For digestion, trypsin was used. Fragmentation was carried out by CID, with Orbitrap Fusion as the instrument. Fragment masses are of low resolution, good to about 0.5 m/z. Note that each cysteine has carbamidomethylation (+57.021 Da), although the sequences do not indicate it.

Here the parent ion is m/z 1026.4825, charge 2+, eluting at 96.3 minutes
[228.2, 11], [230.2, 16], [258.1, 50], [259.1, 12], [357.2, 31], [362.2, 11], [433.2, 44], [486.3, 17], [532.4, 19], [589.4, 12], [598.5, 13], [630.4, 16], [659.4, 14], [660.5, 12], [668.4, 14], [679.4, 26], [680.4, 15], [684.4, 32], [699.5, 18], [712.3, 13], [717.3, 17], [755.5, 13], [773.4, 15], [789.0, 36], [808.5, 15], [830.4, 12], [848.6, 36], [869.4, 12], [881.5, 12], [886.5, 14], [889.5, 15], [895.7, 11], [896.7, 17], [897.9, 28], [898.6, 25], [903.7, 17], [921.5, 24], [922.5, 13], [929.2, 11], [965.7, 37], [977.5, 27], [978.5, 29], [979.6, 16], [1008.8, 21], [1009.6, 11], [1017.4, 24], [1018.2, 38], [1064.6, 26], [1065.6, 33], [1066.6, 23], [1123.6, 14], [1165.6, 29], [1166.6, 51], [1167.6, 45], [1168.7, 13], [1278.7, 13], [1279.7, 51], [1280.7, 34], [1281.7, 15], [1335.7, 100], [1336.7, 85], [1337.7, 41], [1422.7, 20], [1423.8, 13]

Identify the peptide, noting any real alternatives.
1) AWVEGSSPDSDLEFVANTK: 0.99

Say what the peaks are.
y3 362.2, y4 433.2, y5 532.4, y6 679.4, y7 808.5, y8 921.5, y10 1123.6, y12 1335.7, y12++ 668.4, y13 1422.7, y14++ 755.5, y16++ 848.6, y17++ 897.9, b2 258.1, b3 357.2, b4 486.3, b6 630.4, b7 717.3, a2 or y2-H2O 230.2, p-H2O++ 1017.4, y6 isotope 680.4, y8 isotope 922.5, y12 isotope 1336.7, y13 isotope 1423.8